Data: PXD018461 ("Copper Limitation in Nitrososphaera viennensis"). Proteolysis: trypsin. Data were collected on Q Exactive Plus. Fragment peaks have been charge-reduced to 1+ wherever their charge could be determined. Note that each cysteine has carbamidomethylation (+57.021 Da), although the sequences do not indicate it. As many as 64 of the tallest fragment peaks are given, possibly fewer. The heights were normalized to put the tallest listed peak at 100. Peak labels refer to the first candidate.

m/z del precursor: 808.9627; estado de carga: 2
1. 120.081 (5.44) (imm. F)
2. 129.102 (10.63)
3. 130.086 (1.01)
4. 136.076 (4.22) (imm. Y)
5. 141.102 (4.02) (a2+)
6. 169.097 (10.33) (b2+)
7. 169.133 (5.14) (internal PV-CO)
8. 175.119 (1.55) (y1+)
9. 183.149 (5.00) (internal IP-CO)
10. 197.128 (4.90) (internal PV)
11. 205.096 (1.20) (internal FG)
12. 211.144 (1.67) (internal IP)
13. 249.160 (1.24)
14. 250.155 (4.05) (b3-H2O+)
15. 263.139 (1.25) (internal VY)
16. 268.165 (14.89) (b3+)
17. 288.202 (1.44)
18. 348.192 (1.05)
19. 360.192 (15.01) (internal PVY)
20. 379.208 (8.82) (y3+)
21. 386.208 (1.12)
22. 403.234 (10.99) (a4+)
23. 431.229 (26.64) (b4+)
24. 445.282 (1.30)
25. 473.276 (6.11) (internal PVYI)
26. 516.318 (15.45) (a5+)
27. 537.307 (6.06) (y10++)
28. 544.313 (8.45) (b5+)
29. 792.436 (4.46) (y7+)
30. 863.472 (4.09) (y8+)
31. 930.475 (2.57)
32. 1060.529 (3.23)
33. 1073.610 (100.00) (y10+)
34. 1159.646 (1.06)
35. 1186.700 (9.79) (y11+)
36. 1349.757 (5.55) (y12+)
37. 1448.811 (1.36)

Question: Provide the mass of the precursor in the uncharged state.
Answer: Using (m/z − 1.00728) × 2, the mass is 1615.911 Da.

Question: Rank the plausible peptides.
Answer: {"APVYIPLAGLKDFGR": 0.99}